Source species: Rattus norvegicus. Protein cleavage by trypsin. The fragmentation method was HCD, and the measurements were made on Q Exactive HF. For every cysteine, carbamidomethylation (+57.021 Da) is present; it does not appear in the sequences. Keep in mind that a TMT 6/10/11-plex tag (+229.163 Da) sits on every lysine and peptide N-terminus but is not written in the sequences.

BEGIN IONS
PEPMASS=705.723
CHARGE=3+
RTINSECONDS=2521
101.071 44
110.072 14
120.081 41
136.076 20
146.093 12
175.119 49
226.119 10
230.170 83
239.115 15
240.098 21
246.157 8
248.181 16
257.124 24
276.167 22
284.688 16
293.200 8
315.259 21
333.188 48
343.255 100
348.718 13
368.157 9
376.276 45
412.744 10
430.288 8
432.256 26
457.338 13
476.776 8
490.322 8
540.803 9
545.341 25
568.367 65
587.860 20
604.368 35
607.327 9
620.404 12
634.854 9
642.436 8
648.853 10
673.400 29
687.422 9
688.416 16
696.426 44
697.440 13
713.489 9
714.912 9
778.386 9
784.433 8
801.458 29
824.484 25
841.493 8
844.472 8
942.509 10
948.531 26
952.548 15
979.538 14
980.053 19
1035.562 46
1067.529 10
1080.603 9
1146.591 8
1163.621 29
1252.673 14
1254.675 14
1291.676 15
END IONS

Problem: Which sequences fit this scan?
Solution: LPQQQQQSFQQLVSAR (prob. 0.99)

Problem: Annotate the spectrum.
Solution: y1 = 175.12; y2 = 246.16; y3 = 333.19; y4 = 432.26; y5 = 545.34; y6 = 673.40; y7 = 801.46; y8 = 948.53; y9 = 1035.56; y10 = 1163.62; y11 = 1291.68; b1 = 343.26; b3 = 568.37; b4 = 696.43; b5 = 824.48; b6 = 952.55; b7 = 1080.60; y7-17 = 784.43; y10-17 = 1146.59; a1 = 315.26; int. PQ = 226.12; int. QQ = 257.12; imm. Q = 101.07; imm. F = 120.08; tag ion = 230.17

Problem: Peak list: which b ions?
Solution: b1, b3, b4, b5, b6 and b7.

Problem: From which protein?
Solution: Prospero homeobox 1 (Prox1, A0A8I6A8R7), residues 130 to 145.